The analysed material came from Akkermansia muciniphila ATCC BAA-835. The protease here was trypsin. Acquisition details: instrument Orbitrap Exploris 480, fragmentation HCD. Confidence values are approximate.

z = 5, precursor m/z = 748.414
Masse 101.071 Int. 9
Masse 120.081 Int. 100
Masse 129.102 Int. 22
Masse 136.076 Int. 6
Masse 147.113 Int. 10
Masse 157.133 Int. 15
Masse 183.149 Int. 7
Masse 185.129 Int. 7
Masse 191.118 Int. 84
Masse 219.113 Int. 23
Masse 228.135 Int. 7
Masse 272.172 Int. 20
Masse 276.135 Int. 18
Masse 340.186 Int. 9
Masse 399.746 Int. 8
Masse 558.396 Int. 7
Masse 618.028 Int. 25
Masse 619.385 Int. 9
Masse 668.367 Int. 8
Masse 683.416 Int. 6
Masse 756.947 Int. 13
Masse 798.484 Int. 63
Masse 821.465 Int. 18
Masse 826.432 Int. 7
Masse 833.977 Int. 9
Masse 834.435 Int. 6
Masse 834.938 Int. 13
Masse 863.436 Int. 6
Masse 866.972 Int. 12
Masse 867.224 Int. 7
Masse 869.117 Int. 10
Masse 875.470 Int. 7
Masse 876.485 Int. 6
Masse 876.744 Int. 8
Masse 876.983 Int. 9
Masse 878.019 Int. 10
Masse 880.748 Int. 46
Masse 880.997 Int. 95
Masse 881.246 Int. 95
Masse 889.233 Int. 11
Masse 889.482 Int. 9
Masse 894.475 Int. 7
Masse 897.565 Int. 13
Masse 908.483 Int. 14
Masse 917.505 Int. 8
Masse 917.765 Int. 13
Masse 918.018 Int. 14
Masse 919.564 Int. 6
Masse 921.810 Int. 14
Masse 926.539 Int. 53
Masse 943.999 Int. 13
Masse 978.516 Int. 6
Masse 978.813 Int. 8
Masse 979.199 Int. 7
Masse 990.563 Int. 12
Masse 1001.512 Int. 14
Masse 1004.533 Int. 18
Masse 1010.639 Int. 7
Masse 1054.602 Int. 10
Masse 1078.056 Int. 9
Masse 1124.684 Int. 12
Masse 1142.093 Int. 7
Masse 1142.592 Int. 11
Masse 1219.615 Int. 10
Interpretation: AFGMEVLRESVKSPVQGAPLEFQLNLVPVRDALK (high)
Formula: C169H277N45O48S | Calculated monoisotopic mass: 3737.0338 Da | Cleavages seen: 16 of 33 | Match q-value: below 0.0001 | Protein: Uncharacterized protein (Amuc_0513, B2UNY1) | Location: 651-684 | Measured neutral mass: 3737.034 Da
Peaks accounted for: 101.07 Imm-Q | 120.08 Imm-F | 129.10 y1-18 | 147.11 y1 | 157.13 int AL-28 | 185.13 int AL | 191.12 a2 | 219.11 b2 | 228.14 int VQ | 276.14 b3 | 340.19 int PLE | 399.75 y7^2 | 618.03 y16^3 | 619.39 y11^2 | 683.42 y12^2 | 756.95 y13^2 | 798.48 y7 | 821.47 y14^2 | 834.44 b23^3 | 878.02 y15^2 | 908.48 b17^2 | 918.02 y16-17^2 | 926.54 y16^2 | 944.00 b18^2 | 990.56 y18^2 | 1010.64 y9 | 1054.60 y19^2 | 1124.68 y10 | 1219.62 b11